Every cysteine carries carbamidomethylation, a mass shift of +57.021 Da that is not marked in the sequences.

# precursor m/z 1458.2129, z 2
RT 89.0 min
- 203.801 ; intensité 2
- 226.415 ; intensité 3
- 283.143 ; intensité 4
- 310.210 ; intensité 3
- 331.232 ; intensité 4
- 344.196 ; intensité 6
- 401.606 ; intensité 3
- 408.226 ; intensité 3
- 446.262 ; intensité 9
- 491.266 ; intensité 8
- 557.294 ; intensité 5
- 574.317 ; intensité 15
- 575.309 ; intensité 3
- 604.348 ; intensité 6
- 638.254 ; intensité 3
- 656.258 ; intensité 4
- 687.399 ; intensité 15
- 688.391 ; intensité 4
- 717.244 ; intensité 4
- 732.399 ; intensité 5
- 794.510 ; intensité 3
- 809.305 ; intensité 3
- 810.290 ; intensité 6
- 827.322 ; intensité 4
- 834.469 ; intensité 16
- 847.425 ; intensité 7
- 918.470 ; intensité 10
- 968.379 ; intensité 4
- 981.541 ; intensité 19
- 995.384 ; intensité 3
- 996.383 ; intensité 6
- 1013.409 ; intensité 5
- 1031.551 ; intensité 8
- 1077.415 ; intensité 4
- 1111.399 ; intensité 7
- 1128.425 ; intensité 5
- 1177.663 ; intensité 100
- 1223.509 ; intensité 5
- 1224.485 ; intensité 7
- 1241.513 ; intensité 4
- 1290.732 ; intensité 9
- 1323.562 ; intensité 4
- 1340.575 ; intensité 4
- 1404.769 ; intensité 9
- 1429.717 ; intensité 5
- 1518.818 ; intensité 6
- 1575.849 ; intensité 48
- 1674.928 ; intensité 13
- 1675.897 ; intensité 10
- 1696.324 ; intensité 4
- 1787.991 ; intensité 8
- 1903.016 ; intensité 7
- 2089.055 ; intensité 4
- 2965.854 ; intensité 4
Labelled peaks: 331.232 = y3+ +AIK, 446.262 = y4+ +D, 574.317 = y5+ +Q, 687.399 = y6+ +I, 834.469 = y7+ +F, 981.541 = y8+ +F, 1177.663 = y10+ +PV, 1290.732 = y11+ +I, 1404.769 = y12+ +N, 1518.818 = y13+ +N, 1575.849 = y14+ +G, 1674.928 = y15+ +V, 1787.991 = y16+ +L, 1903.016 = y17+ +D, 656.258 = b5+, 827.322 = b7+ +GN, 1013.409 = b8+ +W, 1128.425 = b9+ +D, 1241.513 = b10+ +L, 1340.575 = b11+ +V, 557.294 = y5-NH3+, 638.254 = b5-H2O+, 809.305 = b7-H2O+, 810.290 = b7-NH3+, 995.384 = b8-H2O+, 996.383 = b8-NH3+, 1111.399 = b9-NH3+, 1223.509 = b10-H2O+, 1224.485 = b10-NH3+, 1323.562 = b11-NH3+, 283.143 = a2+, 310.210 = internal IPV, 344.196 = internal PVF, 408.226 = internal FFI, 491.266 = internal PVFF, 604.348 = internal PVFFI
ID: FYTDEGNWDLVGNNIPVFFIQDAIK
Certainty: high
Modifications: none | Chemical formula: C137H195N31O40 | Theoretical neutral mass: 2914.4178 Da | Precursor mass error: -2.2 ppm

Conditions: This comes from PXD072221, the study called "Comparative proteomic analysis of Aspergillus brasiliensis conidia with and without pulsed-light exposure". The sample was obtained from Aspergillus brasiliensis CBS 101740. Proteins briefly migrated in SDS-PAGE, excised as a single band, cysteines alkylated, trypsin digested; label-free LC-MS/MS on a Q Exactive HF. Sample details: strain: CBS 101740; material: conidia; treatment: untreated control; dose: 0 J/cm2. Enzyme used for proteolysis: trypsin. Note that the instrument was Q Exactive HF.